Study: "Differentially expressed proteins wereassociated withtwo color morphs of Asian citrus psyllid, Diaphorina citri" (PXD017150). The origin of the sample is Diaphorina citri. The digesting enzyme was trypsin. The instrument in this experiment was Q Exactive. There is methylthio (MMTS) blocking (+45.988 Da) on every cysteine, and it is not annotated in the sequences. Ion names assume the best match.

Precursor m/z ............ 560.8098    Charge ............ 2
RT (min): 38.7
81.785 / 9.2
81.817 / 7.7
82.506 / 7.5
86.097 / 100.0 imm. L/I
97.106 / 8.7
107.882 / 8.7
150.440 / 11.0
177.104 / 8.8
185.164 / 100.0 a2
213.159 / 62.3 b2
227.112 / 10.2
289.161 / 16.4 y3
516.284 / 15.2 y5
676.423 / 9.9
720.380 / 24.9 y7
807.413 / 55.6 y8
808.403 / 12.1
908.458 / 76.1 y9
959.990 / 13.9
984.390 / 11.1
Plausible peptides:
1. VLTSGFNLGGR (99%)
Mods: none; Chemical formula: C49H81N15O15; Monoisotopic mass: 1119.6037 Da; Error: +1.2 ppm; Matched intensity: 79%; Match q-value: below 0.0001; Protein match: Apyrase-like (LOC103522838, A0A1S3DS04); Taxon: Diaphorina citri; Precursor neutral mass: 1119.605 Da; Order taken from the database: V1-L2, G5-F6, N7-L8, G9-R11